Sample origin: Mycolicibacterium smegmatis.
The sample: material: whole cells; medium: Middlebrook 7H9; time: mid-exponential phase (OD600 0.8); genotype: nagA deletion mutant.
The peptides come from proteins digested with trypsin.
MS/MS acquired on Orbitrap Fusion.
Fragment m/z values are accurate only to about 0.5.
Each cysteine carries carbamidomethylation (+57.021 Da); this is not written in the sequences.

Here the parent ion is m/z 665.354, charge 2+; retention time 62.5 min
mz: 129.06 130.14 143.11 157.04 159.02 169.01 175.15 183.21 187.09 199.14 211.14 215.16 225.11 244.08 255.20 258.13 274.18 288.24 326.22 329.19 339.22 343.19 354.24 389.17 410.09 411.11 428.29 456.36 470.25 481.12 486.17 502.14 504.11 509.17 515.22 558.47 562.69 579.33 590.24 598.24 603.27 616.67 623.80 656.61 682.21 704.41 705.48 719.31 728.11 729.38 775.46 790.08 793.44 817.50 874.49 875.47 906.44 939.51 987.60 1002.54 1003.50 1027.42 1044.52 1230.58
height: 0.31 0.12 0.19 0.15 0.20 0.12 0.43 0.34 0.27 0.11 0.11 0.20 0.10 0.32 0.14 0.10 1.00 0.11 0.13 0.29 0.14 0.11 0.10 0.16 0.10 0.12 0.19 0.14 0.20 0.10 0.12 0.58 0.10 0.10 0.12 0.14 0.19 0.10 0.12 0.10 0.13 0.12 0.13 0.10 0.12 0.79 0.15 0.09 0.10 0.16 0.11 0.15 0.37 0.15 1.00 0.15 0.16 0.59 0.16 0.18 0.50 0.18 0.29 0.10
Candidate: VGEGLGITVDDVR
Confidence in the match: firm
Monoisotopic mass: 1328.6936 Da
Matched intensity: 42%
Backbone bonds with an ion: 12 of 12
Residues the ladder does not order: none
Explained peaks:
y8: 874.49
y2: 274.18
y6: 704.41
y1: 175.15
a2: 129.06
y10: 1044.52
a5: 428.29
y9: 987.60
y3: 389.17
y8 isotope: 875.47
y6 isotope: 705.48
y7: 817.50
b2: 157.04
b5: 456.36
y5: 603.27
b4: 343.19
y12: 1230.58
a3: 258.13
precursor-H2O^2+: 656.61
y4: 504.11